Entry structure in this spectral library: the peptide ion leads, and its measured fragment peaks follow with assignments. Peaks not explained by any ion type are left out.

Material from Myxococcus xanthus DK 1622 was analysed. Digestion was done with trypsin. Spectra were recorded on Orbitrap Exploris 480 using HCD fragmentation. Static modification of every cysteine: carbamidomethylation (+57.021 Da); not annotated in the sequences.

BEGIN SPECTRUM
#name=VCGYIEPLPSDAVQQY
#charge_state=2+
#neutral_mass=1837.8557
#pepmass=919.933
[260.106,228] <b2>
[292.130,707] <y2-H2O>
[293.112,538] <y2-NH3>
[300.120,309] <int. PSD>
[310.140,388] <y2>
[317.126,178] <b3>
[371.154,338] <int. PSDA>
[381.121,423] <int. CGY>
[420.187,373] <y3-H2O>
[421.174,330] <y3-NH3>
[438.198,221] <y3>
[470.225,387] <int. PSDAV>
[480.194,396] <b4>
[494.209,359] <int. CGYI>
[537.264,376] <y4>
[565.283,208] <a5>
[593.277,253] <b5>
[598.284,429] <int. PSDAVQ>
[722.324,392] <b6>
[792.355,399] <y7-H2O>
[907.417,1000] <y8>
[932.453,838] <b8>
[1117.546,393] <y10>
[1246.603,167] <y11>
[1302.611,292] <b12>
[1401.669,185] <b13>
END SPECTRUM
Posterior probability: 99%

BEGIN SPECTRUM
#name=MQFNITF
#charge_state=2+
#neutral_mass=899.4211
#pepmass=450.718
[260.106,1000] <b2>
[267.134,660] <y2>
[329.180,108] <int. NIT>
[375.202,218] <int. FNI>
[390.177,183] <int. QFN>
[407.171,305] <b3>
[493.220,127] <a4>
[503.263,121] <int. QFNI>
[504.190,127] <b4-NH3>
[521.218,936] <b4>
[606.309,270] <a5>
[617.276,130] <b5-NH3>
[634.302,551] <b5>
[735.350,83] <b6>
END SPECTRUM
Posterior probability: 95%

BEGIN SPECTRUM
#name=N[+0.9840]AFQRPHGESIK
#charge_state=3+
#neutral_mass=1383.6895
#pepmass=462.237
[260.196,37] <y2>
[276.136,33] <int. FQ>
[309.653,31] <b5++>
[347.229,48] <y3>
[400.216,325] <y10+++>
[423.896,196] <y11+++>
[426.713,48] <b7++>
[432.235,63] <int. FQR>
[456.232,74] <p-H2O+++>
[456.566,130] <p-NH3+++>
[517.283,64] <y9-H2O++>
[517.774,132] <y9-NH3++>
[519.740,96] <b9++>
[526.286,445] <y9++>
[533.295,98] <y5>
[554.251,120] <b10-H2O++>
[563.256,136] <b10++>
[590.815,30] <y10-H2O++>
[591.311,37] <y10-NH3++>
[599.820,1000] <y10++>
[618.302,30] <b5>
[635.342,169] <y11++>
[670.354,40] <y6>
[767.404,57] <y7>
END SPECTRUM
Posterior probability: 99%

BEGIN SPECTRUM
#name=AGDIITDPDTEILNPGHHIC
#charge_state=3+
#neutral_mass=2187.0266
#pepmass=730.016
[286.140,295] <int. GDI>
[329.182,723] <a4>
[357.177,631] <b4>
[429.198,149] <y3>
[442.266,130] <a5>
[443.176,124] <int. PDTE>
[470.256,136] <b5>
[542.283,108] <int. PGHHI>
[556.266,111] <int. PDTEI>
[720.325,858] <y6>
[743.353,105] <y13-NH3++>
[751.856,1000] <y13++>
[809.373,282] <y14++>
[859.899,960] <y15++>
[916.445,862] <y16++>
[947.454,325] <y8>
[1060.526,220] <y9>
[1189.592,115] <y10>
[1290.639,105] <y11>
END SPECTRUM
Posterior probability: 99%